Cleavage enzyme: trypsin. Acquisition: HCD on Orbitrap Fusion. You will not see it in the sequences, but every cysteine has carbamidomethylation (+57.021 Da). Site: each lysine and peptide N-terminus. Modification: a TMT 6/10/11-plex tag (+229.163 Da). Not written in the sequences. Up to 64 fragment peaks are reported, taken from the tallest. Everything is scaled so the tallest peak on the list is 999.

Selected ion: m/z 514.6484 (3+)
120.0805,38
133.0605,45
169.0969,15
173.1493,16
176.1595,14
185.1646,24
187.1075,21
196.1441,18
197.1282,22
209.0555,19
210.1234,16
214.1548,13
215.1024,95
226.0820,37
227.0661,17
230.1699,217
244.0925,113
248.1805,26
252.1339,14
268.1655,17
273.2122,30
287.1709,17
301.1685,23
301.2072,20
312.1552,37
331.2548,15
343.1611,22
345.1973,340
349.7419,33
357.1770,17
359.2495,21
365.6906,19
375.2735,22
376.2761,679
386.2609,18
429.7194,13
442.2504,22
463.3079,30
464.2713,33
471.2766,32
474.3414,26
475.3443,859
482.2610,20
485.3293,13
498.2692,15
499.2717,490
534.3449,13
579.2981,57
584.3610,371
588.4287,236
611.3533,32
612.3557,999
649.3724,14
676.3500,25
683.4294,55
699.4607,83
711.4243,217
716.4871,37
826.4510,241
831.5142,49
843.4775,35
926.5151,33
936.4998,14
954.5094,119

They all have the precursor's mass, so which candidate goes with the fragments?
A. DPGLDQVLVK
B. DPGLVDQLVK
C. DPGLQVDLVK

B
Matching the b and y ions to the spectrum gives 8 for A, 12 for B and 8 for C.

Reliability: almost certain, 99%
Annotation: 187.1075 (internal VD-CO) | 215.1024 (internal VD) | 230.1699 (intact tag) | 244.0925 (internal DQ) | 268.1655 (internal PGL) | 343.1611 (internal VDQ) | 345.1973 (b1) | 357.1770 (internal DQL) | 359.2495 (y1-NH3) | 376.2761 (y1) | 442.2504 (b2) | 471.2766 (a3) | 475.3443 (y2) | 482.2610 (internal PGLVD) | 499.2717 (b3) | 584.3610 (a4) | 588.4287 (y3) | 612.3557 (b4) | 683.4294 (a5) | 699.4607 (y4-NH3) | 711.4243 (b5) | 716.4871 (y4) | 826.4510 (b6) | 831.5142 (y5) | 926.5151 (a7) | 936.4998 (b7-H2O) | 954.5094 (b7)